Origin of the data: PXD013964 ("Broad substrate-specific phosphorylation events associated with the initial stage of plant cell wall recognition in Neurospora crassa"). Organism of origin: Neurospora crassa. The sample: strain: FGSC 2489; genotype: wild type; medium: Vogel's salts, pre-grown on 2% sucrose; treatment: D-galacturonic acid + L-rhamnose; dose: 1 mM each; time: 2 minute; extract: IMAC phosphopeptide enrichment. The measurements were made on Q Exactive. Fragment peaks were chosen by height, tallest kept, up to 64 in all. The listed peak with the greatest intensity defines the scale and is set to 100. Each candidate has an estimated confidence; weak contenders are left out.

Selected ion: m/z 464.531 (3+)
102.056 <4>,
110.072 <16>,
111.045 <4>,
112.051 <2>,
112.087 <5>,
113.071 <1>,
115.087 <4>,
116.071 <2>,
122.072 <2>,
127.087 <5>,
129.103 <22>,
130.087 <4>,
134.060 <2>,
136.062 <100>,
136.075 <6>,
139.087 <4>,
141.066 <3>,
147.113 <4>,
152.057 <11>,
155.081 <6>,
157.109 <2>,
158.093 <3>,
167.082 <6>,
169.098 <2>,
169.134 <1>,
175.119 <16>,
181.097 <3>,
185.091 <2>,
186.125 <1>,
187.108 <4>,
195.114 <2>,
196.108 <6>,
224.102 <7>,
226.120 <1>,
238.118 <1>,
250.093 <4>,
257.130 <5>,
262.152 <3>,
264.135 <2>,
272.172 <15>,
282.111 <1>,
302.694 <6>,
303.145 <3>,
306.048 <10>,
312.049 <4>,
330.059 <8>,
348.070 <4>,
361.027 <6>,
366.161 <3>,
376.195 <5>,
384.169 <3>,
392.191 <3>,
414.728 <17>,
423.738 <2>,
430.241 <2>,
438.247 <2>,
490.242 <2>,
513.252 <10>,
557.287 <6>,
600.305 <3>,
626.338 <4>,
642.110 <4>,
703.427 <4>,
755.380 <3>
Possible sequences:
  PGPS[Phospho]AM[Oxidation]EIHNSR, probability 99%
Modifications: phosphorylation on S4 and oxidation on M6
Calculated mass: 1390.5701 Da
Bond coverage: 7 of 11
Stretches of unproven order: P1-G2, P3-M6
Peak assignments:
ion	m/z
y1	175.12
y2	262.15
y3	376.20
y4	513.25
y4++	257.13
y5	626.34
y6	755.38
b2	155.08
y1-H2O	157.11
y1-NH3	158.09
b5-H3PO4	392.19
a2	127.09
imm(E)	102.06
imm(H)	110.07
imm(R-NH3)	112.09